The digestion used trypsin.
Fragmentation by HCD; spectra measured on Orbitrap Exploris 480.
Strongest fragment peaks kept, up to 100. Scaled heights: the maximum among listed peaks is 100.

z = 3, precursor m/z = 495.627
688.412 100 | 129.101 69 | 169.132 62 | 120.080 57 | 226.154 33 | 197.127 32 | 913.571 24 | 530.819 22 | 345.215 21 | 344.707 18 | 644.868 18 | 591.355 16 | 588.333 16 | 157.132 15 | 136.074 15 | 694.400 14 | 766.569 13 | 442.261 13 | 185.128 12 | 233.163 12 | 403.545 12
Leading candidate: PVIDFPKPGVIFR
Confidence: confident
Next best: -
Chemical formula: C73H113N17O16; Theoretical neutral mass: 1483.8551 Da; Order not fixed by the main ion series: P6-K7, G9-R13
What each peak is: y5 = 591.355, y6 = 688.412, y6^2+ = 344.707, y8 = 913.571, y9^2+ = 530.819, y10^2+ = 588.333, y11^2+ = 644.868, y12^2+ = 694.400, b2 = 197.127, a2 = 169.132, PK internal = 226.154, imm(F) = 120.080